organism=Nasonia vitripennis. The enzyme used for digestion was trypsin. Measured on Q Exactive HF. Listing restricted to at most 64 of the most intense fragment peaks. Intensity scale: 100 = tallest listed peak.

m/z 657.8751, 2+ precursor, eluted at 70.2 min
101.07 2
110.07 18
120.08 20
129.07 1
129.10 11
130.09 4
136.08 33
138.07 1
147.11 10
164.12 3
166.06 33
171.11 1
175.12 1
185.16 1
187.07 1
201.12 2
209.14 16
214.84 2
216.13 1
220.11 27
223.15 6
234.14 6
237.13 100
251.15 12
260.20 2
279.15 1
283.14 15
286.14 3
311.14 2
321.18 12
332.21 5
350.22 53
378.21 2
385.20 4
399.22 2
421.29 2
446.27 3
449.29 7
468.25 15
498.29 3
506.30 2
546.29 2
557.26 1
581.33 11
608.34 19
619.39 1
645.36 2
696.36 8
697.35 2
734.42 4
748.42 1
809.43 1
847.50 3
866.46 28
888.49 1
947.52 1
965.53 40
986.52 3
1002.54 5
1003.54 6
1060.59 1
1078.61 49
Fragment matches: imm H at 110.07; imm F at 120.08; y1-H2O at 129.10; y1-NH3 at 130.09; y1 at 147.11; int(GI) at 171.11; a2 at 209.14; y2-H2O at 216.13; int(HL-CO) at 223.15; y2 at 234.14; b2 at 237.13; int(HL) at 251.15; int(GID) at 286.14; y3 at 321.18; b3-H2O at 332.21; b3 at 350.22; int(VGID) at 385.20; int(GIDI) at 399.22; a4 at 421.29; b4 at 449.29; y4 at 468.25; b5 at 506.30; y5 at 581.33; y11^2 at 608.34; b6 at 619.39; y6 at 696.36; b7 at 734.42; y7 at 809.43; b8 at 847.50; y8 at 866.46; y9-H2O at 947.52; y9 at 965.53; y10-H2O at 1060.59; y10 at 1078.61
Sequence: VHLVGIDIFSSK
Posterior probability: 0.99
Modified residues: none
Molecular formula: C61H99N15O17
Theoretical neutral mass: 1313.7343 Da
Mass error: +1.0 ppm
Explained intensity: 75%
Backbone bonds with an ion: 11 of 11
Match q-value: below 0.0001
Organism: Nasonia vitripennis
Measured neutral mass: 1313.736 Da
Residues the ladder does not order: none